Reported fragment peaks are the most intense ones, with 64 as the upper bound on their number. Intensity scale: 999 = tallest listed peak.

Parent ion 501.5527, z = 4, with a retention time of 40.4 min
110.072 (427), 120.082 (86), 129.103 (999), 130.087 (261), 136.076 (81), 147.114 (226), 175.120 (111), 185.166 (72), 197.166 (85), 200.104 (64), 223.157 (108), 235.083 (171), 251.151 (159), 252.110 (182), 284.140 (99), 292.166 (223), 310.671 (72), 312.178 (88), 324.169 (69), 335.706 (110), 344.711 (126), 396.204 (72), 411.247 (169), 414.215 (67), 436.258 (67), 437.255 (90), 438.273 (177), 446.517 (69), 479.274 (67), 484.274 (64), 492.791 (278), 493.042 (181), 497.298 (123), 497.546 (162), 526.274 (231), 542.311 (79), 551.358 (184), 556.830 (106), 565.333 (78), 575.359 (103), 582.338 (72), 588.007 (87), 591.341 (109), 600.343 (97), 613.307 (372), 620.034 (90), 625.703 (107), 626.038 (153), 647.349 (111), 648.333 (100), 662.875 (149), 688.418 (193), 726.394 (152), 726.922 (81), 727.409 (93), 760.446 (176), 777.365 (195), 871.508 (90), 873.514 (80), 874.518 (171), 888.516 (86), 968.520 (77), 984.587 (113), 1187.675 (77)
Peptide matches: {"KIERFTLLQSVHIYKK": 0.99}
PTMs: none
Monoisotopic mass: 2002.1728 Da
Mass error: +4.5 ppm
Share of listed intensity explained: 48%
Protein match: Small ribosomal subunit protein uS10m (MRPS10, P82664)
Protein's organism: Homo sapiens
Measured neutral mass: 2002.182 Da
Order not shown by the fragments: E3-Q9, S10-V11, Y14-K15
What each peak is:
110.072 427 immonium H
120.082 86 immonium F
129.103 999 y1-H2O
130.087 261 y1-NH3
136.076 81 immonium Y
147.114 226 y1
175.120 111 none
185.166 72 none
197.166 85 none
200.104 64 none
223.157 108 none
235.083 171 none
251.151 159 none
252.110 182 none
284.140 99 none
292.166 223 none
310.671 72 none
312.178 88 none
324.169 69 SVH internal
335.706 110 none
344.711 126 y5++
396.204 72 none
411.247 169 none
414.215 67 HIY internal
436.258 67 b7-NH3++
437.255 90 SVHI internal
438.273 177 y3
446.517 69 none
479.274 67 none
484.274 64 none
492.791 278 none
493.042 181 none
497.298 123 precursor-NH3++++
497.546 162 precursor-NH3++++ isotope
526.274 231 none
542.311 79 HIYK internal
551.358 184 y4
556.830 106 b9-NH3++
565.333 78 none
575.359 103 none
582.338 72 none
588.007 87 y14+++
591.341 109 none
600.343 97 b10-NH3++
613.307 372 none
620.034 90 none
625.703 107 y15+++
626.038 153 y15+++ isotope
647.349 111 none
648.333 100 none
662.875 149 none
688.418 193 y5
726.394 152 none
726.922 81 b12++
727.409 93 none
760.446 176 none
777.365 195 none
871.508 90 b7-NH3
873.514 80 none
874.518 171 y7
888.516 86 none
968.520 77 none
984.587 113 b8-NH3
1187.675 77 none

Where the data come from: The specimen is from Homo sapiens. The proteins were cleaved with trypsin. Fragmentation technique: HCD.